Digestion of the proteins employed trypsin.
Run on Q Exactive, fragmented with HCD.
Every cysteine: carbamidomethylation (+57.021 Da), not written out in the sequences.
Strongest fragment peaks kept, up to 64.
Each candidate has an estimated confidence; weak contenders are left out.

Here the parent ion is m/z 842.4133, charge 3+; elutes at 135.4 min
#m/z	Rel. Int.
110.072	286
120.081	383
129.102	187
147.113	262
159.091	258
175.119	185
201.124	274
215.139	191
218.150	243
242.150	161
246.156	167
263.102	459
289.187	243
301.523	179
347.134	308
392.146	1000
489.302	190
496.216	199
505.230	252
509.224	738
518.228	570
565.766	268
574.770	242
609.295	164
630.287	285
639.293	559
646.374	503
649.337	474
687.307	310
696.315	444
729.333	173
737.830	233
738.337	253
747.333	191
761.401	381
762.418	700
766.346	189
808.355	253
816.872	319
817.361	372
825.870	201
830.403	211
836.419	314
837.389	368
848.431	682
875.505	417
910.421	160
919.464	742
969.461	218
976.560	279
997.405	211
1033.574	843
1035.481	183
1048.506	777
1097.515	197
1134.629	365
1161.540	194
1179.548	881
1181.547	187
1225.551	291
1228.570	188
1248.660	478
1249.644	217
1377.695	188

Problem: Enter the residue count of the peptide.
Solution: It has 24 residues.

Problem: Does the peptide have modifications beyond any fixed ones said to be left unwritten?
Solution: No, nothing to report.

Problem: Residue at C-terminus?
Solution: Lysine, written K.

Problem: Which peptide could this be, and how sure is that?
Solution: ETGAHLSSHDLENTGTILCSLAAK (0.99)

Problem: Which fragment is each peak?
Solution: 1033.574 [y10] | 509.224 [b10-H2O++] | 762.418 [y7] | 518.228 [b10++] | 639.293 [b12++] | 1248.660 [y12] | 649.337 [y6] | 696.315 [b13++] | 875.505 [y8] | 817.361 [b16-NH3++] | 1134.629 [y11] | 816.872 [b16-H2O++] | 836.419 [p-H2O+++] | 687.307 [b13-H2O++] | 110.072 [immonium H] | 630.287 [b12-H2O++] | 976.560 [y9] | 201.124 [y2-NH3] | 565.766 [b11-H2O++] | 147.113 [y1] | 738.337 [b14-H2O++ M+1] | 218.150 [y2] | 289.187 [y3] | 574.770 [b11++] | 737.830 [b14-H2O++] | 825.870 [b16++] | 496.216 [b5] | 215.139 [TI internal] | 489.302 [y5] | 766.346 [b15-H2O++] | 1377.695 [y13] | 129.102 [y1-H2O] | 1181.547 [b23-NH3++] | 609.295 [b6]
Likely co-fragmented peptide: FDEIMEASDGIMVAR, 2+, precursor 842.39. Ions: 175.119 [y1] | 246.156 [y2] | 263.102 [b2] | 392.146 [b3] | 505.230 [b4] | 646.374 [y6] | 761.401 [y7] | 848.431 [y8] | 919.464 [y9] | 1048.506 [y10] | 1179.548 [y11]